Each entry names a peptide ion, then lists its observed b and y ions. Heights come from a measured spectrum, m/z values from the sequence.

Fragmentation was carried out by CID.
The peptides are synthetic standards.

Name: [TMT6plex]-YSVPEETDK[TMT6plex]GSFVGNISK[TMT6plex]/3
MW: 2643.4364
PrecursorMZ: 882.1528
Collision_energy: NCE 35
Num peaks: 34
376.276 5 y1
393.234 9 b1
463.308 14 y2
480.266 19 b2
576.392 5 y3
579.334 33 b3
690.435 5 y4
747.456 89 y5
754.406 6 b9^2
782.917 6 b10^2
805.429 16 b5
826.433 8 b11^2
846.525 16 y6
855.993 20 y12^2
899.967 15 b12^2
920.514 14 y13^2
934.472 7 b6
949.501 23 b13^2
978.012 5 b14^2
985.036 2 y14^2
993.593 3 y7
1033.562 100 y15^2
1035.033 37 b15^2
1035.520 18 b7
1080.625 3 y8
1083.096 16 y16^2
1091.575 13 b16^2
1126.612 27 y17^2
1135.091 6 b17^2
1137.646 11 y9
1150.547 42 b8
1494.904 2 y10
1609.931 1 y11
1710.979 1 y12

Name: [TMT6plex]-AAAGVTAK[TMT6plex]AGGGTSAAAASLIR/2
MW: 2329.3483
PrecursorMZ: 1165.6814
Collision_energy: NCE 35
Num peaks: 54
372.244 15 b2
401.287 2 y3
443.282 16 b3
488.319 8 y4
500.303 44 b4
509.288 2 y11^2
559.356 13 y5
599.371 31 b5
630.393 13 y6
657.401 4 b11^2
685.911 2 b12^2
700.419 26 b6
701.430 20 y7
736.435 4 b13^2
771.456 24 b7
772.468 14 y8
779.951 12 b14^2
815.470 10 b15^2
815.976 25 y16^2
850.988 12 b16^2
859.500 19 y9
866.499 40 y17^2
886.507 23 b17^2
916.034 9 y18^2
922.026 29 b18^2
944.544 24 y19^2
960.547 11 y10
965.542 21 b19^2
980.063 18 y20^2
1015.581 49 y21^2
1017.569 25 y11
1022.084 14 b20^2
1074.590 26 y12
1078.626 46 b21^2
1128.714 83 b8
1131.612 96 y13
1199.751 55 b9
1202.649 100 y14
1256.773 22 b10
1313.794 15 b11
1370.816 7 b12
1471.863 10 b13
1558.895 11 b14
1559.907 53 y15
1629.932 25 b15
1630.944 53 y16
1700.970 20 b16
1731.991 83 y17
1772.007 16 b17
1831.060 11 y18
1843.044 21 b18
1888.081 32 y19
1930.076 6 b19
1959.118 26 y20

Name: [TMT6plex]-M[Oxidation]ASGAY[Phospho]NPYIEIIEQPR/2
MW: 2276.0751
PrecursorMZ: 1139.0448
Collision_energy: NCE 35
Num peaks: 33
377.206 10 b1
400.230 33 y3
448.243 9 b2
529.273 31 y4
535.275 13 b3
592.296 5 b4
629.346 1 y10^2
642.357 42 y5
663.333 6 b5
755.441 52 y6
807.882 2 y12^2
843.400 6 y13^2
884.484 79 y7
906.363 17 b6
915.427 2 y15^2
950.946 2 y16^2
997.568 36 y8
1020.406 51 b7
1117.459 10 b8
1160.631 8 y9
1257.684 100 y10
1280.522 18 b9
1371.727 35 y11
1393.606 33 b10
1522.649 28 b11
1614.756 15 y12
1635.733 20 b12
1685.793 19 y13
1742.815 35 y14
1748.817 15 b13
1829.847 29 y15
1877.859 20 b14
1900.884 21 y16

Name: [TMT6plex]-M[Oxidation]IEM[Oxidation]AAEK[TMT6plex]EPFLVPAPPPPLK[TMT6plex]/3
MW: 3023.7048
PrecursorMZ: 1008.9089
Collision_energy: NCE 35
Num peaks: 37
342.236 3 y4^2
376.276 3 y1
377.206 1 b1
390.763 2 y5^2
439.289 16 y6^2
489.360 1 y2
490.290 1 b2
523.334 2 y8^2
586.413 5 y3
619.332 2 b3
683.465 18 y4
697.875 2 b8^2
751.471 1 y12^2
762.396 14 b9^2
780.518 15 y5
877.571 100 y6
884.457 12 b11^2
940.999 25 b12^2
948.608 5 y7
990.533 45 b13^2
994.621 2 y14^2
1037.484 2 b7
1039.059 2 b14^2
1045.661 89 y8
1059.142 1 y15^2
1074.578 33 b15^2
1094.661 1 y16^2
1130.179 1 y17^2
1144.729 9 y9
1171.631 2 b17^2
1257.813 2 y10
1268.219 2 y19^2
1324.760 2 y20^2
1404.882 1 y11
1501.934 3 y12
1523.785 2 b9
1980.059 2 b13

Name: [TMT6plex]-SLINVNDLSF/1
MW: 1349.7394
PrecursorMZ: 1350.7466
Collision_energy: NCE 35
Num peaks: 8
430.286 8 b2
543.370 15 b3
657.413 26 b4
756.482 29 b5
870.525 13 b6
985.552 100 b7
1098.636 62 b8
1185.668 48 b9

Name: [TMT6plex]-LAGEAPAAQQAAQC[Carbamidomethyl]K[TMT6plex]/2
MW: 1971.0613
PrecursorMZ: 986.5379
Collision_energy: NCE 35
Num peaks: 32
343.254 14 b1
376.276 10 y1
414.291 15 b2
471.313 13 b3
531.782 2 y7^2
536.306 20 y2
567.300 1 y8^2
600.355 75 b4
651.345 4 y10^2
664.365 17 y3
671.393 69 b5
735.402 26 y4
768.445 5 b6
806.439 24 y5
815.414 1 y14^2
839.482 17 b7
910.520 18 b8
934.498 18 y6
1038.578 14 b9
1062.556 15 y7
1133.594 19 y8
1166.637 13 b10
1204.631 8 y9
1237.674 13 b11
1301.683 100 y10
1308.711 11 b12
1372.720 32 y11
1436.770 8 b13
1501.763 3 y12
1558.785 15 y13
1596.800 5 b14
1629.822 14 y14

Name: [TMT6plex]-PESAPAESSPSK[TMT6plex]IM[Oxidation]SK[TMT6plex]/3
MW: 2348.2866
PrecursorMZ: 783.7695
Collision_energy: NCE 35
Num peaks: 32
376.276 17 y1
456.266 61 b2
463.308 21 y2
540.846 3 y5^2
543.298 44 b3
584.362 5 y6^2
610.343 15 y3
614.335 100 b4
632.889 28 y7^2
676.405 16 y8^2
711.387 17 b5
719.921 44 y9^2
723.427 14 y4
813.941 46 b12^2
819.960 4 y11^2
868.487 62 y12^2
870.483 84 b13^2
904.005 13 y13^2
911.467 65 b7
944.000 8 b14^2
947.521 67 y14^2
987.516 13 b15^2
998.499 15 b8
1012.043 5 y15^2
1080.685 3 y5
1085.531 28 b9
1167.717 2 y6
1264.770 8 y7
1269.616 3 b11
1351.802 2 y8
1438.834 2 y9
1735.966 2 y12

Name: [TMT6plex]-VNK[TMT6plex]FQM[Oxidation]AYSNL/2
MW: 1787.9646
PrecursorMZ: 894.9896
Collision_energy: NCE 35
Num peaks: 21
329.239 4 b1
443.282 3 b2
496.240 1 y4
538.337 16 b5^2
567.277 1 y5
611.855 14 b6^2
647.373 31 b7^2
714.313 2 y6
728.905 44 b8^2
730.874 4 y10^2
772.421 33 b9^2
800.539 8 b3
829.442 100 b10^2
842.371 3 y7
947.608 8 b4
1075.666 13 b5
1222.702 3 b6
1293.739 3 b7
1346.698 2 y9
1456.802 2 b8
1460.740 4 y10